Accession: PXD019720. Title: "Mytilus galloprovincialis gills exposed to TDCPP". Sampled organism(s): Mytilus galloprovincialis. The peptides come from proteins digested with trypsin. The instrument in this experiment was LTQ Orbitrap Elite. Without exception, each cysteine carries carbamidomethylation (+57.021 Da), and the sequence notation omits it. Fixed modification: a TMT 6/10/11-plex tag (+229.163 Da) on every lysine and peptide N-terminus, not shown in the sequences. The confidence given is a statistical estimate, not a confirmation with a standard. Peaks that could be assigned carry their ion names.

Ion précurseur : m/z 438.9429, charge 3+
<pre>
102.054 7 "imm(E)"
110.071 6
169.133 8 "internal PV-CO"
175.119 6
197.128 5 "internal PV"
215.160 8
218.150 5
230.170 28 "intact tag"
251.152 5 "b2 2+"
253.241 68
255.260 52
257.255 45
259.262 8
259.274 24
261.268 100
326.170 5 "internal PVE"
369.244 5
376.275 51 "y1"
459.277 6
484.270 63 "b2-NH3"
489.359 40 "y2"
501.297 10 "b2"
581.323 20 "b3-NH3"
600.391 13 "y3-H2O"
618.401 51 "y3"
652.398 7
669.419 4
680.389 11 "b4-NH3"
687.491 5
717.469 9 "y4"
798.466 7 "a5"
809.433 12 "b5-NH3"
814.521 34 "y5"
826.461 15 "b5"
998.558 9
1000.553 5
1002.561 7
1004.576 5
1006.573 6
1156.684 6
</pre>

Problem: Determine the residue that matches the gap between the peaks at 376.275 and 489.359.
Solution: Here the gap is 113.084, a match for leucine or isoleucine (L/I) with its residue mass of 113.084.

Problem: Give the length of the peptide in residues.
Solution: A total of 7 residues.

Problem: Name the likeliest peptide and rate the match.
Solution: RDPVELK (prob. 99%)